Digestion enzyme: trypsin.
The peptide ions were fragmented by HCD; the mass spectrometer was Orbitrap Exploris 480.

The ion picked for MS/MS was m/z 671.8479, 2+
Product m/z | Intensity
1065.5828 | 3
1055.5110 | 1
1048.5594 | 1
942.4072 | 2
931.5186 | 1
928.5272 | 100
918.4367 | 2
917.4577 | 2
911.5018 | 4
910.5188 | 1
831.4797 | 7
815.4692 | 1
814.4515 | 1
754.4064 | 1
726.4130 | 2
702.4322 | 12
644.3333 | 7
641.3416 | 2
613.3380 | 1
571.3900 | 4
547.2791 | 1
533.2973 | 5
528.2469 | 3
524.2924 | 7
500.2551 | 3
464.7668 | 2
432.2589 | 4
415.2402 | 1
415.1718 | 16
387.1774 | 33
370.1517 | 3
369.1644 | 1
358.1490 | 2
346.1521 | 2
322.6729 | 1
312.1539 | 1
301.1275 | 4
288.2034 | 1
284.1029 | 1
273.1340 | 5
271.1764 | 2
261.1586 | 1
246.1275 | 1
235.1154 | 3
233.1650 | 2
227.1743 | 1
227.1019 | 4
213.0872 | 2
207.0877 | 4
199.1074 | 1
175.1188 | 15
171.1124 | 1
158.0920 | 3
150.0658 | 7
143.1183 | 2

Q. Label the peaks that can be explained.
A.
| m/z | ion |
|---|---|
| 928.5272 | y8 |
| 387.1774 | a4 |
| 415.1718 | b4 |
| 175.1188 | y1 |
| 702.4322 | y6 |
| 524.2924 | y9-H2O(2+) |
| 831.4797 | y7 |
| 533.2973 | y9(2+) |
| 273.1340 | internal-YH-CO |
| 571.3900 | y5 |
| 227.1019 | internal-PE |
| 911.5018 | y8-NH3 |
| 301.1275 | internal-YH |
| 1065.5828 | y9 |
| 528.2469 | b10(2+) |
| 158.0920 | y1-NH3 |
| 464.7668 | y8(2+) |
| 143.1183 | internal-GL-CO |
| 271.1764 | y2-NH3 |
| 942.4072 | b9 |
| 358.1490 | internal-GYH |
| 171.1124 | internal-GL |
| 288.2034 | y2 |
| 910.5188 | y8-H2O |
| 199.1074 | internal-PE-CO |
| 415.2402 | internal-MGLL |
| 1055.5110 | b10 |
| 814.4515 | y7-NH3 |
| 1048.5594 | y9-NH3 |
| 227.1743 | internal-LL |

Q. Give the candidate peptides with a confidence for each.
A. GGYHPEMGLLLR (secure)

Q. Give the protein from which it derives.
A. Leucine/isoleucine/valine transporter subunit, periplasmic-binding component of ABC superfamily (livK1, Q1LKG9), residues 229 to 240.